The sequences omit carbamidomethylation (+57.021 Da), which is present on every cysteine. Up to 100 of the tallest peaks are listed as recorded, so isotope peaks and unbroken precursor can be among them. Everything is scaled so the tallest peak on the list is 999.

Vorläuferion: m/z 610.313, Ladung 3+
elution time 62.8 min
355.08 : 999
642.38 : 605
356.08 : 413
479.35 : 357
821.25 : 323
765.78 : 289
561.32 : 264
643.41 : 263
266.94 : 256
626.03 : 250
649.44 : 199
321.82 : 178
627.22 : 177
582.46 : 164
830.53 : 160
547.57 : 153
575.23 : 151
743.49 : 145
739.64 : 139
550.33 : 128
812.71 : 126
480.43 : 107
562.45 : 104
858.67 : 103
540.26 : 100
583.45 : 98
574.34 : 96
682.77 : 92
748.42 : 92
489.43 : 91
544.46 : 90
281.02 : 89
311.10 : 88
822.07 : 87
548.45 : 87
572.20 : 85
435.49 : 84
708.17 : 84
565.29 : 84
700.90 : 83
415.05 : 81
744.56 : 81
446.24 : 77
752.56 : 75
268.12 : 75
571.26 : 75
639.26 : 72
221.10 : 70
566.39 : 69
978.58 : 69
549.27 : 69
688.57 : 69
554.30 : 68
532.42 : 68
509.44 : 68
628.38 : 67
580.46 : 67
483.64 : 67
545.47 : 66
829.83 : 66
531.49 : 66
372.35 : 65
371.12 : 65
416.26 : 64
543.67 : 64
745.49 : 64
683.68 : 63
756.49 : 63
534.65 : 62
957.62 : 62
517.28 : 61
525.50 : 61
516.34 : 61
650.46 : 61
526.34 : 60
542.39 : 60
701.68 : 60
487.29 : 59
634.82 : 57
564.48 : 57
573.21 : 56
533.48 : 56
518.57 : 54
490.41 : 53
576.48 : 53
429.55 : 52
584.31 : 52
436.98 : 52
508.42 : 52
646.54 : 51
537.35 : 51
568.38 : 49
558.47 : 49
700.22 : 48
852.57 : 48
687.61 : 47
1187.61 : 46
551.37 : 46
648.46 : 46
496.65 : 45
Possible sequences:
1. AVYNISGFSFTPEQLR (very high)
PTMs: none
Formula: C84H125N21O25
Share of listed intensity explained: 21%
Cleavages seen: 6 of 15
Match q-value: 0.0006
Protein: dTDP-glucose 4,6-dehydratase (TCDM_01461, V5BU59)
Taxon: Trypanosoma cruzi
Measured neutral mass: 1827.917 Da
Marked peaks:
| m/z | ion |
|---|---|
| 321.82 | y5 2+ |
| 489.43 | y8 2+ |
| 561.32 | b5 |
| 562.45 | b5 iso1 |
| 582.46 | y10-H2O 2+ |
| 626.03 | y11-H2O 2+ |
| 642.38 | y5 |
| 643.41 | y5 iso1 |
| 648.46 | b6 |
| 743.49 | y6 |
| 744.56 | y6 iso1 |
| 748.42 | y13 2+ |
| 852.57 | b8 |
| 1187.61 | b11 |

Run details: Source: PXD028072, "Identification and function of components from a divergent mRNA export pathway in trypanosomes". The sample was prepared from Trypanosoma cruzi Dm28c. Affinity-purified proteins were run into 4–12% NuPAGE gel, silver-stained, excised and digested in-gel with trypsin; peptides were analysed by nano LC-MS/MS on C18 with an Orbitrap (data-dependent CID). The sample: strain: Dm28c; genotype: wild type. The digesting enzyme was trypsin. Data were collected on LTQ Orbitrap XL ETD. MS2 resolution: low (0.5 m/z tolerance).